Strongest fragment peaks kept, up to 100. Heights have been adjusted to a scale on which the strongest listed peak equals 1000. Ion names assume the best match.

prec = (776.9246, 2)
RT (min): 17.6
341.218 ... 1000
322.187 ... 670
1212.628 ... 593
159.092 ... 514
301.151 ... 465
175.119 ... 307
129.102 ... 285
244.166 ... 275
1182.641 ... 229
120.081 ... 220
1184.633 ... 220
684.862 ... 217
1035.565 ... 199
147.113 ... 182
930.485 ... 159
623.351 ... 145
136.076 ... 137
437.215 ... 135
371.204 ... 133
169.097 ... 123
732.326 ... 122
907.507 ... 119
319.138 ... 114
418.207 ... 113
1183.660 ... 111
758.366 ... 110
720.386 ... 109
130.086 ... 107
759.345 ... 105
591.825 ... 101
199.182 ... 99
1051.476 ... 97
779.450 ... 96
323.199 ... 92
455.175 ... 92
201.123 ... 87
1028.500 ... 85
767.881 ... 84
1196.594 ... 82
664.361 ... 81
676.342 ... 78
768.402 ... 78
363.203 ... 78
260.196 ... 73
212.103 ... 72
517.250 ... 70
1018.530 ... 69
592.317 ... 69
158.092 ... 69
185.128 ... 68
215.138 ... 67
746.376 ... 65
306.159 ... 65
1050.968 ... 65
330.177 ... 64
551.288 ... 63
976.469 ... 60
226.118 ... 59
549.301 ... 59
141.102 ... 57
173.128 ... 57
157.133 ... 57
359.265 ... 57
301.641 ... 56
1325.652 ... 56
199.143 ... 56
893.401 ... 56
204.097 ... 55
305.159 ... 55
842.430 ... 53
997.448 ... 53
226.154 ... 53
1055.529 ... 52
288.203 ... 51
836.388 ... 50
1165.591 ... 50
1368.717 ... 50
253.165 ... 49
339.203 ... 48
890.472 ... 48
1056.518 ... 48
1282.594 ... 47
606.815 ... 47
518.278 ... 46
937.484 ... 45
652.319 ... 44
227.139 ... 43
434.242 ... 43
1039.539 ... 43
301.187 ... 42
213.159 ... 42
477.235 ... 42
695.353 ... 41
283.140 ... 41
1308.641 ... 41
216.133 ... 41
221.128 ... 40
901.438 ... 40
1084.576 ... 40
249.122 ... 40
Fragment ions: immonium F 120.081; y1-H2O 129.102; y1-NH3 130.086; y1 147.113; a2 157.133; immonium W 159.092; b2 185.128; int(QP) 226.118; y2-NH3 227.139; y2 244.166; int(PGQ) 283.140; y3 341.218; b3 371.204; b4 518.278; y10 2+ 591.825; b10 2+ 606.815; y6 623.351; y11-NH3 2+ 676.342; y11 2+ 684.862; b12-NH3 2+ 695.353; y12 2+ 720.386; p-NH3 2+ 768.402; y7 779.450; y8-NH3 890.472; y8 907.507; b7 930.485; y9-NH3 1018.530; y9 1035.565; b9 1084.576; y10-NH3 1165.591; y10 1182.641; a10 1184.633; b10 1212.628; y11 1368.717
ID: LAWFQQK[Formyl]PGQPPK (0.30)

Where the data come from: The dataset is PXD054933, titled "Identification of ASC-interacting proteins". Sample source (organism): Mus musculus. Digested with trypsin. Instrument = Q Exactive HF; fragmentation = HCD.